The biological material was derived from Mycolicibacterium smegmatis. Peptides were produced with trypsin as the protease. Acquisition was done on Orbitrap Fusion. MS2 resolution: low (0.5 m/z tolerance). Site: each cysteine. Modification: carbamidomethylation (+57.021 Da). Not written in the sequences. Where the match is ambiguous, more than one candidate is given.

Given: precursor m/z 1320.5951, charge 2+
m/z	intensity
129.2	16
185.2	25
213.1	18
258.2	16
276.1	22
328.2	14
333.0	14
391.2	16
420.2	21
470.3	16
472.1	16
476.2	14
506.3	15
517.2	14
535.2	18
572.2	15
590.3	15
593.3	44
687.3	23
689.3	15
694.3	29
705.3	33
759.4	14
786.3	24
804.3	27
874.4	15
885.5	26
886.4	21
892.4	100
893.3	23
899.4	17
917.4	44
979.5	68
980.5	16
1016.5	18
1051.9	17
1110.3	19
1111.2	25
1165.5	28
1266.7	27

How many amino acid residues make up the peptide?
A total of 26 residues.

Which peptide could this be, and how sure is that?
LVDSGCDGLVLSGTTGESPTTSDDEK, probability 99%

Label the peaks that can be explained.
276.1 = y2 | 391.2 = y3 | 506.3 = y4 | 593.3 = y5 | 694.3 = y6 | 892.4 = y8 | 979.5 = y9 | 1165.5 = y11 | 1266.7 = y12 | 213.1 = b2 | 328.2 = b3 | 472.1 = b5 | 804.3 = b8 | 917.4 = b9 | 1016.5 = b10 | 129.2 = y1-H2O | 258.2 = y2-H2O | 874.4 = y8-H2O | 786.3 = b8-H2O | 899.4 = b9-H2O | 185.2 = a2 | 893.3 = y8 iso1 | 980.5 = y9 iso1

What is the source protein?
4-hydroxy-tetrahydrodipicolinate synthase (dapA, I7G0H6), residues 41 to 66.

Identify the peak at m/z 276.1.
The peak at m/z 276.1 is the ion y2, which here means the last 2 residues (EK), charge 1+.